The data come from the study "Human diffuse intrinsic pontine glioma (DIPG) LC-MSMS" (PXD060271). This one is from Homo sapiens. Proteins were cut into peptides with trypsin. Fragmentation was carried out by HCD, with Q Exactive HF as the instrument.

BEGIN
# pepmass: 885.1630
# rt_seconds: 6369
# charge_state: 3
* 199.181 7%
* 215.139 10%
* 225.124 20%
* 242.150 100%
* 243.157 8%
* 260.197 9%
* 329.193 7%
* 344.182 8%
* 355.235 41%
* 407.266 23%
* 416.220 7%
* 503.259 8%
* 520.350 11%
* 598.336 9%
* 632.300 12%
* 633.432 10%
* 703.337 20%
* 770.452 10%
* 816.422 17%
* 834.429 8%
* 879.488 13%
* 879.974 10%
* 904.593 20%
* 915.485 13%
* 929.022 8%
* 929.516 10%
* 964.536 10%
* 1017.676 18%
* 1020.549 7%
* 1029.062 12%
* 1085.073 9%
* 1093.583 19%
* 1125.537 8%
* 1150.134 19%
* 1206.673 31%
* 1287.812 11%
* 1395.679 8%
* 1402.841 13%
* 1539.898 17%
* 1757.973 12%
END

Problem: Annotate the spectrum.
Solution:
- 260.197: y2 +LK
- 407.266: y3 +F
- 520.350: y4 +I
- 633.432: y5 +L
- 904.593: y8 +TAV
- 1017.676: y9 +I
- 1287.812: y12 +GNV
- 1402.841: y13 +D
- 1539.898: y14 +H
- 770.452: y14++
- 1757.973: y16 +SM
- 879.488: y16++
- 929.022: y17++ +V
- 964.536: y18++ +A
- 1029.062: y19++ +E
- 1093.583: y20++ +E
- 1150.134: y21++ +L
- 1206.673: y22++ +L
- 242.150: b2 +LQ
- 355.235: b3 +L
- 1020.549: y19-NH3++
- 1085.073: y20-NH3++
- 225.124: b2-NH3
- 703.337: b13-H2O++
- 215.139: IT internal
- 929.516: y17++ M+1

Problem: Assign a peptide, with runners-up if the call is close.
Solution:
1) LQLLEEAVSMHDGNVITAVLIFLK (99%)